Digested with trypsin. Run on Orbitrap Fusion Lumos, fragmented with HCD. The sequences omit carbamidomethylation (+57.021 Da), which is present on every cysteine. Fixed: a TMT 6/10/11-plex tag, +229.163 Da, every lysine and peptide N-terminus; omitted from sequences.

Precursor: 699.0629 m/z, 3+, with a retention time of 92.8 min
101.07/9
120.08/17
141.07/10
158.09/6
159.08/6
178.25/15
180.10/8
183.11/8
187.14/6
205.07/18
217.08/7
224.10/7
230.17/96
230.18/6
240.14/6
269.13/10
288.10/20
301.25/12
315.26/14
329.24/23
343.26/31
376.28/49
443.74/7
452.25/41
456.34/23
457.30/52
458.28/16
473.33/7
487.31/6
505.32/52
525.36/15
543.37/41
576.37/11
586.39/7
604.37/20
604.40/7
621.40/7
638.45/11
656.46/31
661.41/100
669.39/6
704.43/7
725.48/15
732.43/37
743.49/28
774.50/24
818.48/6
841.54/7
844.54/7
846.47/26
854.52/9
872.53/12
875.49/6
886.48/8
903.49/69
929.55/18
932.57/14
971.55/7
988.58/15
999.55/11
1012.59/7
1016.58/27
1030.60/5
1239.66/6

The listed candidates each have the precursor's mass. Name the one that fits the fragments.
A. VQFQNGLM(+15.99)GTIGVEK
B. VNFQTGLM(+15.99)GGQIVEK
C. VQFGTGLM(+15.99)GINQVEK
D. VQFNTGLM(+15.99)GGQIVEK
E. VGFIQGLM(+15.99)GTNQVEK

A; VQFQNGLM(+15.99)GTIGVEK. Series b and y, matched ions: 13 for A, 4 for B, 8 for C, 6 for D and 5 for E.

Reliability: very strong
Labelled peaks: 376.28: y_1+, 505.32: y_2+, 604.40: y_3+, 661.41: y_4+, 774.50: y_5+, 932.57: y_7+, 329.24: b_1+, 457.30: b_2+, 604.37: b_3+, 732.43: b_4+, 846.47: b_5+, 903.49: b_6+, 1016.58: b_7+, 487.31: y_2-H2O+, 586.39: y_3-H2O+, 886.48: b_6-NH3+, 999.55: b_7-NH3+, 301.25: a_1+, 576.37: a_3+, 704.43: a_4+, 818.48: a_5+, 875.49: a_6+, 988.58: a_7+, 141.07: GT-H2O internal, 159.08: GT internal, 205.07: M(+15.99)G internal, 101.07: Q immonium, 120.08: F immonium, 230.17: intact tag